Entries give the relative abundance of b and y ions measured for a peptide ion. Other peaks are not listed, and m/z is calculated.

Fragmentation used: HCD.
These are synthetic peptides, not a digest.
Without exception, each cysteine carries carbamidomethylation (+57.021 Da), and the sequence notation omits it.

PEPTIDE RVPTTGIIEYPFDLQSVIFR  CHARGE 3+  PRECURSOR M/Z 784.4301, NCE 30
	175.119,66 <y1>
	256.177,33 <b2>
	322.187,104 <y2>
	363.219,78 <b7^2>
	419.761,123 <b8^2>
	435.271,122 <y3>
	454.277,22 <b4>
	484.282,251 <b9^2>
	534.340,81 <y4>
	565.814,52 <b10^2>
	611.335,663 <y10^2>
	612.346,263 <b6>
	614.340,29 <b11^2>
	621.372,308 <y5>
	692.867,236 <y11^2>
	725.430,563 <b7>
	745.388,29 <b13^2>
	749.430,284 <y6>
	838.515,266 <b8>
	862.515,192 <y7>
	909.475,32 <b16^2>
	967.557,999 <b9>
	977.541,278 <y8>
	1124.610,232 <y9>
	1130.620,576 <b10>
	1221.663,981 <y10>
	1384.726,115 <y11>
	1489.769,35 <b13>
	1513.769,35 <y12>

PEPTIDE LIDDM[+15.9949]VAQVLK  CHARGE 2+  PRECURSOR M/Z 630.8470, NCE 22
	147.113,138 <y1>
	227.175,451 <b2>
	260.197,119 <y2>
	342.202,93 <b3>
	359.265,87 <y3>
	402.736,9 <y7^2>
	457.229,43 <b4>
	460.250,11 <y8^2>
	487.324,96 <y4>
	517.763,113 <y9^2>
	558.361,166 <y5>
	574.305,139 <y10^2>
	604.265,37 <b5>
	657.429,79 <y6>
	703.333,49 <b6>
	774.370,37 <b7>
	804.465,59 <y7>
	902.429,45 <b8>
	919.492,125 <y8>
	1001.497,68 <b9>
	1034.519,999 <y9>
	1114.581,69 <b10>
	1147.603,35 <y10>

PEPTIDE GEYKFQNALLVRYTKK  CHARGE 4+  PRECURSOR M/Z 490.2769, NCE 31
	147.113,572 <y1>
	187.071,566 <b2>
	275.208,73 <y2>
	303.196,11 <y7^3>
	340.890,22 <y8^3>
	350.135,21 <b3>
	377.182,13 <b6^2>
	397.748,99 <y6^2>
	434.203,25 <b7^2>
	454.290,425 <y7^2>
	469.722,28 <b8^2>
	510.832,560 <y8^2>
	536.991,340 <y13^3>
	539.319,57 <y4>
	546.350,305 <y9^2>
	591.345,999 <y14^3>
	603.372,341 <y10^2>
	625.298,52 <b5>
	667.401,208 <y11^2>
	695.420,49 <y5>
	740.935,822 <y12^2>
	753.357,68 <b6>
	794.488,95 <y6>
	804.983,70 <y13^2>
	867.400,21 <b7>
	907.572,85 <y7>
	1020.656,40 <y8>
	1091.693,22 <y9>
	1205.736,32 <y10>

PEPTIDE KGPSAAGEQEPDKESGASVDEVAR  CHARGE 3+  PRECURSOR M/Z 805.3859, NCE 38
	175.119,367 <y1>
	186.124,71 <b2>
	246.156,92 <y2>
	285.156,48 <b7^2>
	345.224,193 <y3>
	349.677,27 <b8^2>
	441.246,86 <b5>
	474.267,690 <y4>
	512.283,153 <b6>
	569.304,80 <b7>
	589.294,206 <y5>
	624.315,143 <y12^2>
	648.315,35 <b13^2>
	681.828,43 <y13^2>
	688.362,107 <y6>
	698.347,243 <b8>
	712.836,54 <b14^2>
	730.355,222 <y14^2>
	756.352,38 <b15^2>
	775.394,379 <y7>
	826.405,188 <b9>
	846.432,188 <y8>
	903.453,509 <y9>
	951.937,51 <y18^2>
	955.448,407 <b10>
	987.456,124 <y19^2>
	990.485,999 <y10>
	1066.491,55 <y21^2>
	1119.528,467 <y11>
	1120.519,261 <b23^2>
	1143.528,57 <y23^2>
	1167.528,113 <b12>
	1247.623,209 <y12>
	1362.650,79 <y13>
	1459.702,390 <y14>

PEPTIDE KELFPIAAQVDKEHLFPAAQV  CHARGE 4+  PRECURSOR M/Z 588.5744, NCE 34
	118.086,999 <y1>
	246.145,65 <y2>
	258.145,156 <b2>
	308.179,74 <b5^2>
	317.182,60 <y3>
	371.229,152 <b3>
	400.239,80 <b7^2>
	435.758,52 <b8^2>
	518.297,587 <b4>
	536.291,121 <b14^3>
	573.986,58 <b15^3>
	615.350,194 <b5>
	655.359,96 <b17^3>
	728.434,250 <b6>
	735.404,71 <b13^2>
	745.424,59 <y7>
	799.471,249 <b7>
	803.933,186 <b14^2>
	860.475,71 <b15^2>
	870.508,111 <b8>
	998.567,77 <b9>

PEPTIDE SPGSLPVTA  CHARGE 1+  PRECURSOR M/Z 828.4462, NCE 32
	185.092,83 <b2>
	191.103,267 <y2>
	242.114,284 <b3>
	290.171,67 <y3>
	329.146,460 <b4>
	387.224,999 <y4>
	442.230,462 <b5>
	500.308,98 <y5>
	539.282,66 <b6>
	638.351,76 <b7>
	739.398,29 <b8>
	741.414,38 <y8>

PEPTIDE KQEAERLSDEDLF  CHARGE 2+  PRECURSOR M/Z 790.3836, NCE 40
	166.086,999 <y1>
	257.161,316 <b2>
	279.170,216 <y2>
	371.696,66 <b6^2>
	386.203,139 <b3>
	529.267,237 <b9^2>
	586.283,86 <b5>
	593.789,87 <b10^2>
	597.786,105 <y10^2>
	651.302,381 <b11^2>
	742.384,288 <b6>
	942.500,102 <b8>
	994.484,177 <y8>
	1057.527,582 <b9>
	1186.570,144 <b10>
	1194.564,250 <y10>
	1301.597,843 <b11>
	1323.606,277 <y11>
	1451.665,142 <y12>